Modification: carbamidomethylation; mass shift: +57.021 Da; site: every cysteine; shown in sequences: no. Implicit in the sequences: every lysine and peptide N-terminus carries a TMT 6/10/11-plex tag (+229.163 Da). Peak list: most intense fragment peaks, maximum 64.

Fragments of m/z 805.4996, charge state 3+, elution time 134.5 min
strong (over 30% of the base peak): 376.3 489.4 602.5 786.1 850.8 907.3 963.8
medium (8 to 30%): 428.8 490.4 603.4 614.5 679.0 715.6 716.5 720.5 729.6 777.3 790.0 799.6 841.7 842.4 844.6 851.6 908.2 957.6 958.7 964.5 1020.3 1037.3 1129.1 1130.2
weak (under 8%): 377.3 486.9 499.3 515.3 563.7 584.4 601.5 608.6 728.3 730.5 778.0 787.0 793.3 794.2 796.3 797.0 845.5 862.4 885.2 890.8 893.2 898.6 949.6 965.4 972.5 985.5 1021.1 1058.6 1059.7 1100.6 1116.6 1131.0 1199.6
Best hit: IKPSQNTETLELLLK [0.99]
Monoisotopic mass: 2413.4764 Da | Mass error: +0.2 ppm | Matched intensity: 66% | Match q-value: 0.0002 | Protein: Poly(A) RNA polymerase, mitochondrial (MTPAP, Q9NVV4) | Position in protein: 428-442 | Taxon: Homo sapiens | Precursor neutral mass: 2413.477 Da
Ions assigned: {"y1": 376.3, "y1 iso1": 377.3, "y2": 489.4, "y2 iso1": 490.4, "y3-H2O": 584.4, "y3": 602.5, "y3 iso1": 603.4, "b7++": 614.5, "b8++": 679.0, "y4": 715.6, "y4 iso1": 716.5, "b9-H2O++": 720.5, "b9++": 729.6, "b10++": 786.1, "prec-H2O+++": 799.6, "b11-H2O++": 841.7, "y5": 844.6, "y5 iso1": 845.5, "b11++": 850.8, "b12++": 907.3, "y6": 957.6, "b13++": 963.8, "b14++": 1020.3}

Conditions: The specimen is from Homo sapiens. The enzyme used for digestion was trypsin. Fragment spectra were generated by CID and measured on Orbitrap Fusion. Fragment masses are of low resolution, good to about 0.5 m/z.